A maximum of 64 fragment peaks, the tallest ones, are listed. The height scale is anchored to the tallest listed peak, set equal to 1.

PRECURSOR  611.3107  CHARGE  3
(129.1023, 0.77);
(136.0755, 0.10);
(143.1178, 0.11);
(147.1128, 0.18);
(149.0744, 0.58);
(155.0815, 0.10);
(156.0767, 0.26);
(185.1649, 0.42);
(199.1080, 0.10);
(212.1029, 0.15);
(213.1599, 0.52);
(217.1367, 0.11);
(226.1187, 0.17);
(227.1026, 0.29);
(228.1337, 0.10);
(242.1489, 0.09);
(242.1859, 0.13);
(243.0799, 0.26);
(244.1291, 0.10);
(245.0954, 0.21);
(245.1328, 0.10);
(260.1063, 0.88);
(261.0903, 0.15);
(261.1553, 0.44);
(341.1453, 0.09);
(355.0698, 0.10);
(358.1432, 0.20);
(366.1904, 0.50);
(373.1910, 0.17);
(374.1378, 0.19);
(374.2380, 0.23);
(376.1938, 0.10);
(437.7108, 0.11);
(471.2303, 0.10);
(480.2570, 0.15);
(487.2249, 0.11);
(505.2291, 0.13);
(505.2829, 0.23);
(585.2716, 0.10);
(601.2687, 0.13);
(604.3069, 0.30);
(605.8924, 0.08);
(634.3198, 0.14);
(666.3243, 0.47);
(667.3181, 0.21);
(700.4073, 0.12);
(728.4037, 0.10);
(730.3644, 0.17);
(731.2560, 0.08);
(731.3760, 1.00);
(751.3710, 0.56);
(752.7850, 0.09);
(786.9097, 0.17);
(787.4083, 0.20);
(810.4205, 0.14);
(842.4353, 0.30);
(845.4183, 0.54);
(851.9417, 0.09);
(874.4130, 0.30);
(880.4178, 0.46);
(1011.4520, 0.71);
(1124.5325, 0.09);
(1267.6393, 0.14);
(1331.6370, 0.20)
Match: MQLKPM[+15.9949]EINPEMLNK - 99%
Elemental formula: C78H134N20O24S3
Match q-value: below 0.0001
Protein: Ubiquitin carboxyl-terminal hydrolase isozyme L1 (Uchl1, Q9R0P9)
Residues whose order the peaks leave open: M1-Q2, P5-E7
Annotation: y1-H2O (129.1023); y1 (147.1128); int. PE-CO (199.1080); int. NP (212.1029); int. ML-CO (217.1367); int. PE (227.1026); int. IN (228.1337); int. QL (242.1489); int. LK (242.1859); b2-NH3 (243.0799); y2-NH3 (244.1291); int. PM[+15.9949] (245.0954); int. ML (245.1328); b2 (260.1063); int. EM (261.0903); y2 (261.1553); int. NPE (341.1453); int. PEM (358.1432); y6++ (366.1904); b3 (373.1910); int. PM[+15.9949]E (374.1378); y3 (374.2380); b7++ (437.7108); int. PEML (471.2303); int. PM[+15.9949]EI (487.2249); y4 (505.2829); int. PEMLN (585.2716); int. PM[+15.9949]EIN (601.2687); y5 (634.3198); y11++ (666.3243); y12++ (730.3644); y6 (731.3760); y13++ (786.9097); y13++ 13C (787.4083); b7-CH4SO (810.4205); y14-NH3++ (842.4353); y7 (845.4183); b7 (874.4130); y11-CH4SO (1267.6393); y11 (1331.6370)

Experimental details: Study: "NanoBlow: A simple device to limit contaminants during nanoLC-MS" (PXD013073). Sampled organism(s): Mus musculus. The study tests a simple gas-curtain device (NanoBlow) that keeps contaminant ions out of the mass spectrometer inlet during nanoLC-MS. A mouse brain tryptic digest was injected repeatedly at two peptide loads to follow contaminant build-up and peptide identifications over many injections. Protein cleavage by trypsin. Spectra from Q Exactive, fragmentation method HCD.